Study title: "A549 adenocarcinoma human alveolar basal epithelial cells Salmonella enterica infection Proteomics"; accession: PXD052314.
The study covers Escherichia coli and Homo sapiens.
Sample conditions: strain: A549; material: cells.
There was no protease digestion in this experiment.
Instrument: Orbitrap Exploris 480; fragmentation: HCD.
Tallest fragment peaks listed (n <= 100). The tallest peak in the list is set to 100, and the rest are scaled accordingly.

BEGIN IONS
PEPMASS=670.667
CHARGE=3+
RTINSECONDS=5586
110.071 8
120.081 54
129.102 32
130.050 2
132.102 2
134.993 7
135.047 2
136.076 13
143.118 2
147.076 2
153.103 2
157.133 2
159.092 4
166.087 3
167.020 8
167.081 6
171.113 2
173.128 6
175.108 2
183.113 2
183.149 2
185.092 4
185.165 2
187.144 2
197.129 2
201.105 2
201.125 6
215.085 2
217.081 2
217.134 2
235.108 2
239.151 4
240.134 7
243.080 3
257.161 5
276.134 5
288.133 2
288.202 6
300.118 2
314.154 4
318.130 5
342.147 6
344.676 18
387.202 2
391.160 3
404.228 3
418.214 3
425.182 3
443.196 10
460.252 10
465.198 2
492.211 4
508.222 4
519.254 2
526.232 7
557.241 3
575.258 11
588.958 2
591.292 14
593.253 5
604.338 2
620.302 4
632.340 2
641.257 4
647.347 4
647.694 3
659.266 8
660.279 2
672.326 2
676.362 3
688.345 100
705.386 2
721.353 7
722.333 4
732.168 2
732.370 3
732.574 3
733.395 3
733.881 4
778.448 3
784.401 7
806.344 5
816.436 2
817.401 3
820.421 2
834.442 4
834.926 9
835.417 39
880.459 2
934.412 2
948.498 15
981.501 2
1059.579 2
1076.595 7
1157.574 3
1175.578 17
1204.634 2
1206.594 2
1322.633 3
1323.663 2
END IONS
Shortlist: {"(pyro)-QMVTTDFQKIFPMGDRL": 0.99}
Modifications: cyclisation to pyroglutamate on the N-terminus
Monoisotopic mass: 2008.9751 Da
Bond coverage: 14 of 16
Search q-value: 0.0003
Species: Homo sapiens
Observed mass: 2008.979 Da
Residues whose order the peaks leave open: Q1-M2, G14-D15
Ion assignments:
mz,ion
132.102,y1
288.202,y2
460.252,y4
591.292,y5
688.345,y6
344.676,y6^2+
835.417,y7
418.214,y7^2+
948.498,y8
1076.595,y9
1204.634,y10
676.362,y11^2+
733.881,y12^2+
784.401,y13^2+
834.926,y14^2+
243.080,b2
342.147,b3
443.196,b4
659.266,b6
806.344,b7
934.412,b8
1175.578,b10
1322.633,b11
817.401,y7-H2O
1059.579,y9-NH3
425.182,b4-H2O
526.232,b5-H2O
641.257,b6-H2O
1157.574,b10-H2O
215.085,a2
314.154,a3
173.128,internal-VT-CO
183.113,internal-VT-H2O
201.125,internal-VT
217.081,internal-TD
257.161,internal-QK
276.134,internal-FQ
300.118,internal-TTD-H2O
318.130,internal-TTD
391.160,internal-DFQ
404.228,internal-FQK
465.198,internal-TTDF
492.211,internal-TDFQ
519.254,internal-DFQK
120.081,Imm-F